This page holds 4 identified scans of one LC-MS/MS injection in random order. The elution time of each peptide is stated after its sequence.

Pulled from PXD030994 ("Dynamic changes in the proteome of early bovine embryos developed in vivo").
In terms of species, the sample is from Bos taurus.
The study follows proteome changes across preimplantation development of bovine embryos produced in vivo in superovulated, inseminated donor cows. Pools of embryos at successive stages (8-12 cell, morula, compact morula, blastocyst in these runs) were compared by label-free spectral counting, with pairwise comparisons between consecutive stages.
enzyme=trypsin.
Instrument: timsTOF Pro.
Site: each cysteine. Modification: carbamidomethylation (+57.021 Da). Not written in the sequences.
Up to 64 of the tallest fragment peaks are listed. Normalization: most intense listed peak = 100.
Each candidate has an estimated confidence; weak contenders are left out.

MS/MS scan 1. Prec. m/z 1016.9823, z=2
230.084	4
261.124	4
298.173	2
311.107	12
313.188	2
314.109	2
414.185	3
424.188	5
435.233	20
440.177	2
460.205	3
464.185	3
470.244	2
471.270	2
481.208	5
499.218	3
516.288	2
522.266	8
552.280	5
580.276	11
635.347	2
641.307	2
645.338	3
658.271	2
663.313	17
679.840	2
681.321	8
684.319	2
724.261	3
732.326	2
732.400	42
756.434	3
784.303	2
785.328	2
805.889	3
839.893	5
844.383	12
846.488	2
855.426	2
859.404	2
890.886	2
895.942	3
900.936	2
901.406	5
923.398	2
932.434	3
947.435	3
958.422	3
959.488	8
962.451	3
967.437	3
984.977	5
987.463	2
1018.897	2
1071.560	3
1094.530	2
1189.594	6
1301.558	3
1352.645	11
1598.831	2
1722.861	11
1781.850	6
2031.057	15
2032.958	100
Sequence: YM[+15.9949]IGVTYGGDDIPLSPYR
Estimated confidence: 99%
Other possibilities: none in contention
Fragment assignments:
prec: 2032.958
y(6): 732.400
y(3): 435.233
b(6)-H2O: 663.313
b(7): 844.383
b(2): 311.107
b(5): 580.276
y(16): 1722.861
y(12): 1352.645
b(6): 681.321
y(4): 522.266
y(11): 1189.594
b(3): 424.188
a(5): 552.280
b(4): 481.208
prec-CH4SO(2+): 984.977
b(8): 901.406
internal M[+15.9949]I: 261.124
b(12): 1301.558
b(9): 958.422
internal PLS: 298.173
y(5): 635.347
Eluted at 74.9 min

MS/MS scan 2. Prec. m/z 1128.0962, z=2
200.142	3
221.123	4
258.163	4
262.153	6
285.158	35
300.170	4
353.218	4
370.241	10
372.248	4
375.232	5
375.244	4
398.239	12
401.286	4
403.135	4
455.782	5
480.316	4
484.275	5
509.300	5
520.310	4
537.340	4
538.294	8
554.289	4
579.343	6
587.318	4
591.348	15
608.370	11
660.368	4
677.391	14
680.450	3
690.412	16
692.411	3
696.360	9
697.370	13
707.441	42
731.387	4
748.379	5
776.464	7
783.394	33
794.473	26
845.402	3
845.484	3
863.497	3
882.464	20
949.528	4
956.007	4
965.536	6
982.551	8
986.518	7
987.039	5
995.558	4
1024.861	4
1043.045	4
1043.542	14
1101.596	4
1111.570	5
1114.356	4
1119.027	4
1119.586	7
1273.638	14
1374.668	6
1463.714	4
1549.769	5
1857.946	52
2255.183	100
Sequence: VANLPLVSSTYDLVSSAYISR
Estimated confidence: 99%
Other possibilities: none in contention
Fragment assignments:
prec: 2255.183
y(17): 1857.946
b(7): 707.441
b(3): 285.158
y(7): 783.394
b(8): 794.473
y(8): 882.464
b(7)-NH3: 690.412
b(6)-NH3: 591.348
y(11): 1273.638
b(4): 398.239
b(6): 608.370
a(4): 370.241
y(6): 696.360
b(10): 982.551
y(4): 538.294
prec-NH3(2+): 1119.586
b(8)-H2O: 776.464
y(12): 1374.668
b(10)-NH3: 965.536
y(2): 262.153
y(3): 375.232
internal PLVSS: 484.275
y(19)(2+): 1043.045
y(9): 995.558
b(9)-H2O: 863.497
Eluted at 93.0 min

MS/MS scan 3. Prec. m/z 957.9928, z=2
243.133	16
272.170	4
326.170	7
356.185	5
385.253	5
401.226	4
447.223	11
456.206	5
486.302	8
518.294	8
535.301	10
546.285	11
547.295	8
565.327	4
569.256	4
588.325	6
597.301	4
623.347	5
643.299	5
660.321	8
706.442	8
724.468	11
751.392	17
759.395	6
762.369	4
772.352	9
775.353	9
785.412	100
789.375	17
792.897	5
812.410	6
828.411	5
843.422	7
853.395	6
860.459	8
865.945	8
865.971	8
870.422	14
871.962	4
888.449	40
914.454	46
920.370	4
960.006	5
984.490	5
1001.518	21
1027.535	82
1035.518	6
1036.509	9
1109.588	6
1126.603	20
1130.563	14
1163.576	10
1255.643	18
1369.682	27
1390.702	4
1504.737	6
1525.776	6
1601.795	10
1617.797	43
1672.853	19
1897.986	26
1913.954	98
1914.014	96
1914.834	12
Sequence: IEFGVNEVIEPSDTLPR
Estimated confidence: 99%
Other possibilities: none in contention
Fragment assignments:
y(7): 785.412
y(9): 1027.535
y(8): 914.454
b(8): 888.449
y(12): 1369.682
b(9): 1001.518
y(10): 1126.603
y(15): 1672.853
y(11): 1255.643
b(7): 789.375
b(2): 243.133
b(8)-H2O: 870.422
b(10): 1130.563
b(5): 546.285
b(4): 447.223
b(7)-NH3: 772.352
a(5): 518.294
y(4): 486.302
y(10)-NH3: 1109.588
y(14): 1525.776
y(15)-NH3(2+): 828.411
b(9)-NH3: 984.490
b(6)-NH3: 643.299
y(3): 385.253
y(2): 272.170
Probably co-isolated: LALLNGGLQEEELSTSLK [z=2] - y(9) 1035.518, y(10) 1163.576, y(13) 1390.702, y(14) 1504.737
Eluted at 76.4 min

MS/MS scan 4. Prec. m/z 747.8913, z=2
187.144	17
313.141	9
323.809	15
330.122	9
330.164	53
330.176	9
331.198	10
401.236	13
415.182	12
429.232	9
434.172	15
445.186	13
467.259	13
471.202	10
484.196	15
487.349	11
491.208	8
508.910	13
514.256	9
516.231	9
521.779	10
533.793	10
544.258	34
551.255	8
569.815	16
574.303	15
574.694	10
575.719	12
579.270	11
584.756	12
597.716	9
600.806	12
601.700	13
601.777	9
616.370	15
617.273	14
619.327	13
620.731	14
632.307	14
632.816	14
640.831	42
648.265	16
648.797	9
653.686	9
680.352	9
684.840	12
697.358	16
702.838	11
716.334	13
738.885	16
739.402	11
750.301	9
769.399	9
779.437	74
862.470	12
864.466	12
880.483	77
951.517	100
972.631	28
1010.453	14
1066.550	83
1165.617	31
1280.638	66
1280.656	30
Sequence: TLDVDATYEIAKR
Estimated confidence: 99%
Other possibilities: none in contention
Fragment assignments:
y(8): 951.517
y(9): 1066.550
y(7): 880.483
y(6): 779.437
b(3): 330.164
y(11)(2+): 640.831
b(5): 544.258
y(10): 1165.617
y(11): 1280.656
a(2): 187.144
y(12)(2+): 697.358
prec-H2O(2+): 738.885
y(10)-H2O(2+): 574.303
y(5): 616.370
y(11)-NH3(2+): 632.307
a(4): 401.236
y(8)-H2O(2+): 467.259
b(7): 716.334
y(7)-H2O: 862.470
b(4): 429.232
Eluted at 43.4 min